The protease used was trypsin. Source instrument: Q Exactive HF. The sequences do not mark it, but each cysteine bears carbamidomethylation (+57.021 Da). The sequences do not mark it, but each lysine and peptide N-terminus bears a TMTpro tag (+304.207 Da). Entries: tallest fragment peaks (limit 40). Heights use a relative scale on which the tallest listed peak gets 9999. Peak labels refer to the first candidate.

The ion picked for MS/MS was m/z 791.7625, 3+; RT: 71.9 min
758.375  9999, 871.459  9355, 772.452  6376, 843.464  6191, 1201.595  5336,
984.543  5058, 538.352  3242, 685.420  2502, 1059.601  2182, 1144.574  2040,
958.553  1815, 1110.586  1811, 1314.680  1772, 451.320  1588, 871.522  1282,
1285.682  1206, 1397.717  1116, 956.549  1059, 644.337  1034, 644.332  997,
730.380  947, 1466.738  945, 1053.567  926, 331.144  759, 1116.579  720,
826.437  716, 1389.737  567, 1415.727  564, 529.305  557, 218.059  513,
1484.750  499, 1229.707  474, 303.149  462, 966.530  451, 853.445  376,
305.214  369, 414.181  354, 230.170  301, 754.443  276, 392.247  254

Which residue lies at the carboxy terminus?
It is lysine (K).

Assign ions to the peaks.
y1 +K (451.320) | y2 +S (538.352) | y3 +F (685.420) | y4 +S (772.452) | y5 +V (871.522) | y6 +S (958.553) | y7 +T (1059.601) | y9 +GI (1229.707) | y10 +C (1389.737) | b1 +S (392.247) | b2 +H (529.305) | b3 +D (644.332) | b4 +N (758.375) | b5 +I (871.459) | b6 +I (984.543) | b7 +C (1144.574) | b8 +G (1201.595) | b9 +I (1314.680) | b10 +T (1415.727) | y4-H2O (754.443) | b5-H2O (853.445) | b6-H2O (966.530) | b10-H2O (1397.717) | b11-H2O (1484.750) | a4 (730.380) | a5 (843.464) | a6 (956.549) | a7 (1116.579) | int(CG) (218.059) | int(ICG) (331.144) | tag ion (305.214)

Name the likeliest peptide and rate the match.
SHDNIICGITSVSFSK
How sure: near certain
Competing matches: none

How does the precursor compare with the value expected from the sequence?
That is an error of +0.1 ppm, since the calculated m/z is 791.7625.

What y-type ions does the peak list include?
y1, y2, y3, y4, y5, y6, y7, y9 and y10.

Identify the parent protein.
Guanine nucleotide-binding protein G(I)/G(S)/G(T) subunit beta-1 (Gnb1, P54311), residues 265 to 280.

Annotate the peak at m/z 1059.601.
Identity of m/z 1059.601: y7 - the last 7 residues (TSVSFSK), charge 1+.